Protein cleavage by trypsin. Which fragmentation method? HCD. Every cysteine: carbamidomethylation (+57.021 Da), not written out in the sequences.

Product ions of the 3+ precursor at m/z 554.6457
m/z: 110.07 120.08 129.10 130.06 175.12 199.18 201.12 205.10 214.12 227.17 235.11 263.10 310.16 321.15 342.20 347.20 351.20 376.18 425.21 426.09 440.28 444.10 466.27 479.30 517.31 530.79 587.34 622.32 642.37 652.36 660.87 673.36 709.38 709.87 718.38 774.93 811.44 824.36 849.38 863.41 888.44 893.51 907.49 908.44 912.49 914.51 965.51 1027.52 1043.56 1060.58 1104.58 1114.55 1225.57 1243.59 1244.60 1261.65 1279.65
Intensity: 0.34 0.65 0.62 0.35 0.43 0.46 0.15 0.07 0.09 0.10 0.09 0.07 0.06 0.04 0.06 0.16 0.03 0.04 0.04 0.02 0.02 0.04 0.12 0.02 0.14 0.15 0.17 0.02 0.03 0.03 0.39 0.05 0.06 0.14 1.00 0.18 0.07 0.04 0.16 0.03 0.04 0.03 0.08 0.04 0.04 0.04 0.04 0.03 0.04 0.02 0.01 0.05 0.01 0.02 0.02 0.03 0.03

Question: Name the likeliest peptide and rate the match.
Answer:
#1 LIDFLESGKTNLRR - 0.99

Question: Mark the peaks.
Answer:
120.08	imm F
175.12	y1
199.18	a2
227.17	b2
235.11	internal DF-28
263.10	internal DF
342.20	b3
376.18	internal IDF
466.27	y8^2
530.79	y9^2
587.34	y10^2
642.37	y5-17
652.36	y11-17^2
660.87	y11^2
709.38	y12-18^2
709.87	y12-17^2
718.38	y12^2
774.93	y13^2
914.51	y8-17
1043.56	y9-17
1060.58	y9
1104.58	b10

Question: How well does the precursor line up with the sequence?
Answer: The mass error is -6.5 ppm, as the calculated m/z is 554.6493.

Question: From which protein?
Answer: Probable ATP-dependent RNA helicase DDX17 (DDX17, Q92841), residues 305 to 318.

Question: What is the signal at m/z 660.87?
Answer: The peak at m/z 660.87 comes from y11^2, that is, the last 11 residues (FLESGKTNLRR), charge 2+.